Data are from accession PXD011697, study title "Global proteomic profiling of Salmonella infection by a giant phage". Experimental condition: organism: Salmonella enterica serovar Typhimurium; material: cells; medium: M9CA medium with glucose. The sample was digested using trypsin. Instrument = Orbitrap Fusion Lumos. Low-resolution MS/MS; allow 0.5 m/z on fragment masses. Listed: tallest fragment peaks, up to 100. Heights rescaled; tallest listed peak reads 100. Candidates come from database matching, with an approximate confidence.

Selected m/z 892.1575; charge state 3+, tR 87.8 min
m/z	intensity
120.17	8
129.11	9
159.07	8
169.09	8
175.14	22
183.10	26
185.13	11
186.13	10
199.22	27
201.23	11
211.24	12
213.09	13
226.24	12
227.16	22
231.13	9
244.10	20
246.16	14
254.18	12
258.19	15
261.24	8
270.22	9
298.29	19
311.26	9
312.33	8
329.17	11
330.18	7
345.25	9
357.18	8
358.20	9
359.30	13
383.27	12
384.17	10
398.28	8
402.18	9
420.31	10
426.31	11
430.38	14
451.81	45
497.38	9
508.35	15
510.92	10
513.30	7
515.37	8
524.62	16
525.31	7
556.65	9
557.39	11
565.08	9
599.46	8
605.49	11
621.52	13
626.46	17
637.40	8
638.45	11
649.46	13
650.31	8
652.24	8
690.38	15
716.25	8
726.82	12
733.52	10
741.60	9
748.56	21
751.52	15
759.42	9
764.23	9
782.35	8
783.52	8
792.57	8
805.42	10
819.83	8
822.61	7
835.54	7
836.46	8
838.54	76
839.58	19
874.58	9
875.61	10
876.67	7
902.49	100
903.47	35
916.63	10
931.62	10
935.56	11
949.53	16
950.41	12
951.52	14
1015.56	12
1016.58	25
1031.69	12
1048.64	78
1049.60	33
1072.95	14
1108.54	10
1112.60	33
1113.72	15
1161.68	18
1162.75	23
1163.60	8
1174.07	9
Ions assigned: 175.14 -> y1, 246.16 -> y2, 359.30 -> y3, 430.38 -> y4, 690.38 -> y6, 805.42 -> y7, 902.49 -> y8, 451.81 -> y8++, 1015.56 -> y9, 1112.60 -> y10, 227.16 -> b2, 298.29 -> b3, 649.46 -> b6, 835.54 -> b8, 949.53 -> b9, 1048.64 -> b10, 1161.68 -> b11, 935.56 -> b18++, 199.22 -> a2, 270.22 -> a3, 383.27 -> a4, 748.56 -> b7 or y14-H2O++, 903.47 -> y8 iso1, 950.41 -> b9 iso1, 1049.60 -> b10 iso1, 1113.72 -> y10 iso1
Shortlist: {"LLAITHVSNVLGTENPLPDM(ox)IALAR": "99%"}
Elemental formula: C118H200N32O36S
Calculated monoisotopic mass: 2673.4524 Da
Precursor mass error: -0.6 ppm
Bonds covered: 16 of 24
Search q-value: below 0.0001
Order not shown by the fragments: I4-H6, V7-S8, G12-N15, M20-I21